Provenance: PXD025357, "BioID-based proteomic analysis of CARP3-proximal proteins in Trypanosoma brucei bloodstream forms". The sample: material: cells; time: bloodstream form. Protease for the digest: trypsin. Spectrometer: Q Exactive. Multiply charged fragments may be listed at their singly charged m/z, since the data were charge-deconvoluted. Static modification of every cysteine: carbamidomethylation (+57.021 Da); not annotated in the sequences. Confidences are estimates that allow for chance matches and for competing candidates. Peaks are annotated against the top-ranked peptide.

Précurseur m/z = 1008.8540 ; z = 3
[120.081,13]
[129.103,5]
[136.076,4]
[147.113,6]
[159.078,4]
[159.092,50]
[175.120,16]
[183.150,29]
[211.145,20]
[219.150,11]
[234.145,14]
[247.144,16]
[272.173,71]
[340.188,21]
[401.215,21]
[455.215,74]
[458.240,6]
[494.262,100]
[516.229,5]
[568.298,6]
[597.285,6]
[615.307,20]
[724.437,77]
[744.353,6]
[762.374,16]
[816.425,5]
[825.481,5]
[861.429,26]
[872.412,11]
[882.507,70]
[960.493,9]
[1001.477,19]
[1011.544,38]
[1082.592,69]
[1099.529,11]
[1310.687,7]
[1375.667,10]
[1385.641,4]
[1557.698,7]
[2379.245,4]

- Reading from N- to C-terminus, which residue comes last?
  R = arginine.

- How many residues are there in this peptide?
  It has 28 residues.

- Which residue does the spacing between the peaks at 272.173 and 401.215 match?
  Between the peaks lies a gap of 129.042, matching glutamate (E), for which the residue mass is 129.043.

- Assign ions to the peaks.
  175.120: y1 +R, 272.173: y2 +P, 401.215: y3 +E, 724.437: y6 +PLL, 825.481: y7 +T, 882.507: y8 +G, 1011.544: y9 +E, 1082.592: y10 +A, 1310.687: y12 +DI, 247.144: b2 +FV, 762.374: b7, 861.429: b8 +V, 960.493: b9 +V, 1375.667: b13, 816.425: y15-18^2, 615.307: b6-18, 744.353: b7-18, 219.150: a2, 159.078: internal GT, 183.150: internal PI-28, 211.145: internal PI, 340.188: internal PIE, 455.215: internal PIED, 568.298: internal PIEDI, 120.081: imm F

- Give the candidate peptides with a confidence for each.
  1. FVVGETEVVDTAQPIEDIAEGTPLLEPR: near certain, 99%

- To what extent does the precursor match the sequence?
  Calculated m/z: 1008.8519; error: +2.1 ppm.

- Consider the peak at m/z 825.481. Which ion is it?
  m/z 825.481 is assigned as y7, that is, the last 7 residues (TPLLEPR), charge 1+.

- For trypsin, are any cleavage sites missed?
  None.